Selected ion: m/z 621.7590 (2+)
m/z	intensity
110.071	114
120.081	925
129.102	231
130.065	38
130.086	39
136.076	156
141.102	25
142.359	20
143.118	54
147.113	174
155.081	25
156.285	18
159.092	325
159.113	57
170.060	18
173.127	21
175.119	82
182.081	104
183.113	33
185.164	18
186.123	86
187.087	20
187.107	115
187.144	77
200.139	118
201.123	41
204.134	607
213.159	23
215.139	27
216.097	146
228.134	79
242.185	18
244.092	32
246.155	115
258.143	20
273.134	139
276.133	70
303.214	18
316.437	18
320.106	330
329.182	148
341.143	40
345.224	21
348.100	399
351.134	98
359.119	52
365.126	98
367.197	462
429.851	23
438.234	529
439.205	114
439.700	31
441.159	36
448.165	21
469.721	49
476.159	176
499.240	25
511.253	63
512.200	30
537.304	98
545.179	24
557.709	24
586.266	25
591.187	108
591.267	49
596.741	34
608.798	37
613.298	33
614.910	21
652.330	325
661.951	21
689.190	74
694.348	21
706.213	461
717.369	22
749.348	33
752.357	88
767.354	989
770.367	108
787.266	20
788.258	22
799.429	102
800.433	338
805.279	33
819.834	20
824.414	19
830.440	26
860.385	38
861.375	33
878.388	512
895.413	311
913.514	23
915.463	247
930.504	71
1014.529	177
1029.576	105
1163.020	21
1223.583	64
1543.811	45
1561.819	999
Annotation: {"immonium F": 120.08, "y1-H2O": 129.10, "y1-NH3": 130.09, "immonium Y": 136.08, "y1": 147.11, "y2-H2O": 186.12, "y2-NH3": 187.11, "y2": 204.13, "internal QD-CO": 216.10, "internal QD": 244.09, "internal FQ": 276.13, "a3": 320.11, "b3": 348.10, "internal QDD": 359.12, "y3": 367.20, "y4": 438.23, "y8-H2O++": 439.21, "y8-NH3++": 439.70, "a4": 448.17, "b4": 476.16, "y5": 537.30, "b5": 591.19, "y6": 652.33, "b6-NH3": 689.19, "b6": 706.21, "y7-H2O": 749.35, "y7": 767.35, "b7-H2O": 787.27, "b7-NH3": 788.26, "b7": 805.28, "y8-NH3": 878.39, "y8": 895.41}
Suggested sequence: C(pyrocam)GFQDDVAYGK [medium]
Measured neutral mass: 1241.503 Da

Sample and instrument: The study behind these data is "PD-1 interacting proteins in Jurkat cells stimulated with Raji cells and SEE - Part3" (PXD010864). The sample was taken from Homo sapiens. Experimental condition: strain: Jurkat T cells with Raji B cells; material: cell lysate; extract: Strep-Tactin affinity purification of PD-1 complexes. Digestion was done with trypsin. Measurements were performed with Orbitrap Fusion Lumos as the instrument. These are deconvoluted peaks, so an ion of higher charge, the precursor included, can appear at its 1+ m/z.